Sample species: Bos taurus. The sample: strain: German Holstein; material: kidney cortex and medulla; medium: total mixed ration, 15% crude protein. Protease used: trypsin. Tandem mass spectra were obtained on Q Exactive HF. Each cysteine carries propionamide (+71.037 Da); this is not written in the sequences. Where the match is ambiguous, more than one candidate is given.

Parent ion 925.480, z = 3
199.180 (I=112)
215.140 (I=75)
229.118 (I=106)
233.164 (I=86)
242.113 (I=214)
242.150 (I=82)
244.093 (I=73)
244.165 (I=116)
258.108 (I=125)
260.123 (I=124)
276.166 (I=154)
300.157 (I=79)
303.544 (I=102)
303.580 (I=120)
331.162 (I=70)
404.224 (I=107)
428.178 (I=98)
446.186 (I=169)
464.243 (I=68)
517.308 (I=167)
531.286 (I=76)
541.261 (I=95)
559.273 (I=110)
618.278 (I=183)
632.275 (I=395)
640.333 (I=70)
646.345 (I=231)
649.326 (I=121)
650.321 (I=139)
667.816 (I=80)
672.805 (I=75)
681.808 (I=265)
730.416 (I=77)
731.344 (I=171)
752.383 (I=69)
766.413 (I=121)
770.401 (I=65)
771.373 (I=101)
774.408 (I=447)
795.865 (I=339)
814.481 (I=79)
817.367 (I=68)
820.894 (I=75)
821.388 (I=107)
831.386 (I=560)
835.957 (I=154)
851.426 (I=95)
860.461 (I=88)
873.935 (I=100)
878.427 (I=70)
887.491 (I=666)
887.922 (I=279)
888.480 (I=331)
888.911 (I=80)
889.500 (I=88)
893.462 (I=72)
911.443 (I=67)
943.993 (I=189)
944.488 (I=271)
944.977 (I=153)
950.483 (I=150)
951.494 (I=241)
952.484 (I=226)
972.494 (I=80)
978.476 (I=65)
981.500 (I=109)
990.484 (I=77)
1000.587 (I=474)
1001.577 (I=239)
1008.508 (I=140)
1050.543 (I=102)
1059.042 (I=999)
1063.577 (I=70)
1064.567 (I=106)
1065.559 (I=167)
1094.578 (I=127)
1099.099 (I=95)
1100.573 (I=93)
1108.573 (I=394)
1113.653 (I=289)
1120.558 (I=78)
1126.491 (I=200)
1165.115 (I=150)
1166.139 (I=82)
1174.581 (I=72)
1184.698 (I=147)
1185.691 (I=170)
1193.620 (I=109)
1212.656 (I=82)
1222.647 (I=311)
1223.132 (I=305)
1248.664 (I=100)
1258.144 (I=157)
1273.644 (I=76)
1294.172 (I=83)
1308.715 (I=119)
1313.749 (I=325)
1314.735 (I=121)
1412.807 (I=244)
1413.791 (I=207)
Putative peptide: TSAADLVTETDHVVEALILQELQTR and a sodium ion in place of a proton (+21.982 Da), position not fixed by the fragments
Estimated probability: 90%
Competing matches: none
Taxon: Bos taurus
Interpreted peaks:
ion	m/z
y18^2+	1059.042
y7	887.491
b16^2+	831.386
y8	1000.587
y6	774.408
b12^2+	632.275
y19^2+	1108.573
b15^2+	795.865
y11	1313.749
y21^2+	1222.647
y9	1113.653
b17^2+	887.922
y16^2+ 13C	944.488
b13^2+	681.808
y12	1412.807
y5	646.345
b3-H2O	242.113
b11	1126.491
y16^2+	943.993
b14^2+	731.344
y10 13C	1185.691
b5	446.186
y4	517.308
y22^2+	1258.144
y2	276.166
y20^2+	1165.115
y10	1184.698
y17^2+	1008.508
QE internal	258.108
b3	260.123
b6	559.273
y3	404.224
DL internal	229.118
y18-NH3^2+	1050.543
b5-H2O	428.178
b6-H2O	541.261
LQ internal	242.150
ADL internal	300.157
b21-H2O^2+	1120.558
b13-H2O^2+	672.805
y15^2+	893.462
b7-H2O	640.333
b4	331.162